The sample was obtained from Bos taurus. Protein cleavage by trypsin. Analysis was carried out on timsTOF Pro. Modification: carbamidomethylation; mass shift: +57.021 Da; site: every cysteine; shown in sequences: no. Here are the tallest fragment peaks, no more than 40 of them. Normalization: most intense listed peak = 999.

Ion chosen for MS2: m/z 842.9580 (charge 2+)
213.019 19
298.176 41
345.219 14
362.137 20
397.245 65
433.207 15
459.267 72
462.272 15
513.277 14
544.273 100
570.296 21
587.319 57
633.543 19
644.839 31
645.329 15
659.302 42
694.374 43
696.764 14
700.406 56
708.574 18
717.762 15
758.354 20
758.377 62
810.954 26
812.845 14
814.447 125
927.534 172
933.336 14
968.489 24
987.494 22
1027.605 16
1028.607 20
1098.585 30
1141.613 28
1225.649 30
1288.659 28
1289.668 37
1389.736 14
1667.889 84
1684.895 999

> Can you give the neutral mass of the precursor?
Using (m/z − 1.00728) × 2, the mass is 1683.901 Da.

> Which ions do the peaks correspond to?
m/z 459.267: y4
m/z 587.319: y5
m/z 700.406: y6
m/z 814.447: y7
m/z 927.534: y8
m/z 1141.613: y10
m/z 1288.659: y11
m/z 644.839: y11^2+
m/z 694.374: y12^2+
m/z 298.176: b3
m/z 397.245: b4
m/z 544.273: b5
m/z 659.302: b6
m/z 758.377: b7
m/z 1098.585: b10
m/z 570.296: y5-NH3
m/z 968.489: b9-NH3
m/z 810.954: p-CH4SO^2+
m/z 1684.895: p
m/z 362.137: internal-VM[Oxidation]D
m/z 1289.668: y11 isotope

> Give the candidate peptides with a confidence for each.
SPLVM[Oxidation]DVLNIQGVQR [0.99]

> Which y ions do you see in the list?
y4, y5, y6, y7, y8, y10, y11 and y12.

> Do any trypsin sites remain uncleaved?
No.

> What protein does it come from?
Cytoplasmic dynein 1 heavy chain 1 (DYNC1H1, E1BDX8), residues 1610 to 1624.